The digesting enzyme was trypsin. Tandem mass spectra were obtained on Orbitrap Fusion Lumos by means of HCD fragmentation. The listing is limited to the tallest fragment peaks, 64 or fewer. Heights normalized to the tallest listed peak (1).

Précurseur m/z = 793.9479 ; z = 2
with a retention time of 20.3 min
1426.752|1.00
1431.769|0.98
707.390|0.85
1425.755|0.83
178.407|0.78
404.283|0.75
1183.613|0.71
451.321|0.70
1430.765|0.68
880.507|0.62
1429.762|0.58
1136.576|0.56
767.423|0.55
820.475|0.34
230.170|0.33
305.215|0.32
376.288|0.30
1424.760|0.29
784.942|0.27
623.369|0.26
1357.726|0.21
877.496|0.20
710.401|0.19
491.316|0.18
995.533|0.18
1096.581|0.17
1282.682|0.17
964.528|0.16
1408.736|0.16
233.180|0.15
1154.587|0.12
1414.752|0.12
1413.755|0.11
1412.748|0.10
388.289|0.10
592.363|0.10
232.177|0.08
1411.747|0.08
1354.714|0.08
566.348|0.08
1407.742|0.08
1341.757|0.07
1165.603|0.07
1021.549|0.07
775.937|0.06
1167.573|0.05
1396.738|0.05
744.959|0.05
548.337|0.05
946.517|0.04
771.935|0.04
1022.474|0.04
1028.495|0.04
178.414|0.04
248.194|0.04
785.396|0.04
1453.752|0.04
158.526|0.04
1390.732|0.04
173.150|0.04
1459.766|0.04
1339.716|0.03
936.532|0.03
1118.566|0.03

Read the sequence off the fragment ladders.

Precursor record: m/z 793.9479 | charge 2+ | neutral mass 1585.881 Da.

y series | from C-terminus | start H2O + H+ (19.018):
y1 451.321: +432.303 = K(+304.21)
y2 566.348: +115.027 = D
y3 623.369: +57.021 = G
y4 710.401: +87.032 = S
y5 767.423: +57.022 = G
y6 880.507: +113.084 = L/I
y7 995.533: +115.026 = D
y8 1096.581: +101.048 = T
y9 1183.613: +87.032 = S
Intact peptide (MH+) less the final y ion: 403.28 = V with the terminal +304.21

Here is the b series, read from the N-terminus and starting from a proton (1.007):
b1 404.283: +403.276 = V with the terminal +304.21
b2 491.316: +87.033 = S
b3 592.363: +101.047 = T
b4 707.390: +115.027 = D
b5 820.475: +113.085 = L/I
b6 877.496: +57.021 = G
b7 964.528: +87.032 = S
b8 1021.549: +57.021 = G
b9 1136.576: +115.027 = D
From: last b ion; to: whole peptide (MH+ - H2O); difference: 432.30 = K(+304.21)

Peptide match [TMTpro]-VSTDLGSGDK[TMTpro]; calc. mass 1585.881 Da. Caveat: nothing in these steps tells L from I.

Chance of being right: 99%
Identified fragments: 451.321 [y1] | 566.348 [y2] | 623.369 [y3] | 710.401 [y4] | 767.423 [y5] | 880.507 [y6] | 995.533 [y7] | 1096.581 [y8] | 1183.613 [y9] | 404.283 [b1] | 491.316 [b2] | 592.363 [b3] | 707.390 [b4] | 820.475 [b5] | 877.496 [b6] | 964.528 [b7] | 1021.549 [b8] | 1136.576 [b9] | 548.337 [y2-H2O] | 1165.603 [y9-H2O] | 946.517 [b7-H2O] | 1118.566 [b9-H2O] | 376.288 [a1] | 936.532 [a7] | 784.942 [p-H2O 2+] | 305.215 [intact tag]